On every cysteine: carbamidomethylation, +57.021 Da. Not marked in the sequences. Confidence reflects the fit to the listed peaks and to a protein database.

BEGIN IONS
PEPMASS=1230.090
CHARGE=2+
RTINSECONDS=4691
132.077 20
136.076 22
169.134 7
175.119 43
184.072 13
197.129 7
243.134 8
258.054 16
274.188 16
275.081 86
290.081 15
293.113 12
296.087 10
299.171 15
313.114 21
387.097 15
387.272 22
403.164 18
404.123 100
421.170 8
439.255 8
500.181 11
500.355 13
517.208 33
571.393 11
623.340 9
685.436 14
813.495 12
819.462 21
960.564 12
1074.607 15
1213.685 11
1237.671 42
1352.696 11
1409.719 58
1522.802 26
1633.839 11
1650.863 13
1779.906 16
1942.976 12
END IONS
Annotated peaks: 404.123 [b3], 275.081 [b2], 1409.719 [y12], 175.119 [y1], 1237.671 [y10], 517.208 [b4], 1522.802 [y13], 136.076 [immonium Y], 387.272 [y3], 403.164 [internal CEL], 258.054 [b2-NH3], 1779.906 [y15], 274.188 [y2], 387.097 [b3-NH3], 299.171 [internal QLG], 290.081 [internal CE], 1074.607 [y9], 685.436 [y6], 500.355 [y4], 1650.863 [y14], 960.564 [y8], 293.113 [internal YE], 1942.976 [y16], 813.495 [y7], 1633.839 [y14-NH3], 571.393 [y5], 500.181 [b4-NH3], 1352.696 [y11], 421.170 [internal YEQ], 243.134 [internal EL]
Peptide: NCELYEQLGDYNFQNALLVR (99%)
PTMs: only the fixed ones; Intensity explained: 85%; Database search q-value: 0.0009

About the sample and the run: Enzyme used for proteolysis: trypsin. Measured on Q Exactive (HCD).